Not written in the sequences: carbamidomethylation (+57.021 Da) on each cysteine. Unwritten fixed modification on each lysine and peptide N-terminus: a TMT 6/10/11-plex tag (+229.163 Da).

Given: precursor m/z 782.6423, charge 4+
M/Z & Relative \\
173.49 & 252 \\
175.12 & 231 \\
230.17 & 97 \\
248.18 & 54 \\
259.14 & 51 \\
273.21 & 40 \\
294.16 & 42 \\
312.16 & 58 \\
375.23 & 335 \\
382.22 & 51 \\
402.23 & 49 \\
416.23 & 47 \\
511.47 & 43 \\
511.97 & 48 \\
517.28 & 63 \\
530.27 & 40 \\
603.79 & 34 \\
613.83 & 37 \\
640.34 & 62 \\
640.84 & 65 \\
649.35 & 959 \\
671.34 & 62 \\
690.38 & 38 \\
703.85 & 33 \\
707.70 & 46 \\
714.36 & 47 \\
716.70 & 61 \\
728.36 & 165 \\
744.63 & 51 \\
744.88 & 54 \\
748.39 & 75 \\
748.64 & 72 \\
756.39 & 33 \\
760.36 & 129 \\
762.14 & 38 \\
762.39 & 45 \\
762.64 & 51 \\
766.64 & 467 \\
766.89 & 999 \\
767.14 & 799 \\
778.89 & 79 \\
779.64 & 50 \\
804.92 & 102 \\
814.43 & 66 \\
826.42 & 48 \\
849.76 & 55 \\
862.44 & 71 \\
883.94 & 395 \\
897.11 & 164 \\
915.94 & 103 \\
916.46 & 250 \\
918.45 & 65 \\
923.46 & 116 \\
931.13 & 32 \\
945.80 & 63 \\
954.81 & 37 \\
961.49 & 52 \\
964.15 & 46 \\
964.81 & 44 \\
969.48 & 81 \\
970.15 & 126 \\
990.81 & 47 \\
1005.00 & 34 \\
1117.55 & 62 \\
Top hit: ASEASRPMM(ox)AQNPVDAPGRPEVTDVTR
Probability: 80%
Could also be: ASEASRPM(ox)MAQNPVDAPGRPEVTDVTR (10%)
Measured neutral mass: 3126.540 Da
Labelled peaks, taking the likeliest candidate: y1 = 175.12, intact tag = 230.17, y2-NH3 = 259.14, a1 = 273.21, int PVD = 312.16, y3 = 375.23, int APGR = 382.22, b6++ = 416.23, b3 = 517.28, b8++ = 530.27, b9++ = 603.79, y11++ = 613.83, y12-H2O++ = 640.34, y12-NH3++ = 640.84, y12++ = 649.35, y6 = 690.38, y14++ = 756.39, b12++ = 760.36, parent-CH4SO++++ = 766.64, parent-CH4SO++++ 13C = 766.89, parent-CH4SO++++ 13C2 = 767.14, y15++ = 804.92, b6-NH3 = 814.43, b15++ = 915.94, b24+++ = 918.45, y18++ = 961.49

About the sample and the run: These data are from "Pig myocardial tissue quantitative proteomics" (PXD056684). Sample source (organism): Sus scrofa domesticus. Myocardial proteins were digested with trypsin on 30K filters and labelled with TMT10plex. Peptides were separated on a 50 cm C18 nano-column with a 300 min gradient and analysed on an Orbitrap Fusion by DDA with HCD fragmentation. Digest: trypsin. Instrument: Orbitrap Fusion, HCD.